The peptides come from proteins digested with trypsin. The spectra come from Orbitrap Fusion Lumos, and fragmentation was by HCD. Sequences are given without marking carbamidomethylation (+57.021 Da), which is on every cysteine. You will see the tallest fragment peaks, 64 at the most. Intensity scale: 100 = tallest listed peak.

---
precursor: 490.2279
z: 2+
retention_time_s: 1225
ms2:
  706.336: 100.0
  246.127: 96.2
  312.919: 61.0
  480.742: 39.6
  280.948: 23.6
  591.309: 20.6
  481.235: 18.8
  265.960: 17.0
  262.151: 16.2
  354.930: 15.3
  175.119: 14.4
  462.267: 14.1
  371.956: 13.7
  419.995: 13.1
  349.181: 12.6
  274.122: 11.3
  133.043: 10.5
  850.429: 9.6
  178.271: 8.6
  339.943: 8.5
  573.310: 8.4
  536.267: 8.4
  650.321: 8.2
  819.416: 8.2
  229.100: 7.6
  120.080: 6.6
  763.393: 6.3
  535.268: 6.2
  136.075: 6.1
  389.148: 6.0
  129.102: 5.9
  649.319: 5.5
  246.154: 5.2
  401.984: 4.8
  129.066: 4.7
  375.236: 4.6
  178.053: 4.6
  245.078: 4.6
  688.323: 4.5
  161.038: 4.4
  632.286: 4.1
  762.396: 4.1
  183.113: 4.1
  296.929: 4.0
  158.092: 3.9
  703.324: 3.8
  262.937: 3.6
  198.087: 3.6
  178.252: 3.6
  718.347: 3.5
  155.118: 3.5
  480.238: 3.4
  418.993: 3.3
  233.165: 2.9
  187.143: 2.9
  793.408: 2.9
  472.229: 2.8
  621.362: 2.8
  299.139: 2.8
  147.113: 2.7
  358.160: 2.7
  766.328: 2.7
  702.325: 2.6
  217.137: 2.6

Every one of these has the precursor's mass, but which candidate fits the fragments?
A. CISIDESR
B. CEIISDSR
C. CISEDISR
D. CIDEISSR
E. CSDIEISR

CIDEISSR, candidate D.

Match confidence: 0.99
Fragment annotation: 706.336 [y6], 246.127 [a2], 591.309 [y5], 262.151 [y2], 175.119 [y1], 462.267 [y4], 349.181 [y3], 274.122 [b2], 133.043 [a1], 819.416 [y7], 389.148 [b3], 245.078 [int DE], 688.323 [y6-H2O], 158.092 [y1-NH3], 358.160 [int IDE]